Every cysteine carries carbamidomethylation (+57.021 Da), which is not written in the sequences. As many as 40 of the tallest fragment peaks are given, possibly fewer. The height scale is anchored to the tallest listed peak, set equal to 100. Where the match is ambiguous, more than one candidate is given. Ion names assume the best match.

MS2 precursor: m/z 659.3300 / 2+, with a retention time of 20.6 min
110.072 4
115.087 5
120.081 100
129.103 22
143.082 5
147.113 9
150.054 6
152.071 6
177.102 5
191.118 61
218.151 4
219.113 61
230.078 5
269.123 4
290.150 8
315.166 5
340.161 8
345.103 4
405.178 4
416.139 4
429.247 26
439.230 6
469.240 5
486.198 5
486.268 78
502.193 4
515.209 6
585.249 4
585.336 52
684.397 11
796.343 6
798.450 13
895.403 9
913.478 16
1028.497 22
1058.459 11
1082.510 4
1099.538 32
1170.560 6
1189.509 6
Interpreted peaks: 147.113 is y1 +K | 218.151 is y2 +A | 429.247 is y4 +PN | 486.268 is y5 +G | 585.336 is y6 +V | 684.397 is y7 +V | 798.450 is y8 +N | 913.478 is y9 +D | 1028.497 is y10 +D | 1099.538 is y11 +A | 219.113 is b2 +FA | 290.150 is b3 +A | 405.178 is b4 +D | 129.103 is y1-H2O | 315.166 is y3-NH3 | 469.240 is y5-NH3 | 502.193 is b5-H2O | 191.118 is a2 | 115.087 is int(AA-CO) | 143.082 is int(AA) | 230.078 is int(DN) | 269.123 is int(GPN) | 340.161 is int(GPNA) | 345.103 is int(DDN) | 416.139 is int(ADDN) | 120.081 is Imm-F
Shortlist:
1. FAADDNVVGPNAK [confident]
Calculated monoisotopic mass: 1316.6361 Da
Precursor error: +7.1 ppm
Intensity explained: 87%
Cleavages seen: 10 of 12
Taxon: Anaerostipes caccae
Residues the ladder does not order: F1-A2, P10-N11

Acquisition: Organisms in this study: Anaerostipes caccae and Pseudoramibacter alactolyticus. Experimental condition: material: cells; time: mid-exponential phase. The protease used was trypsin. Instrument: Q Exactive, HCD.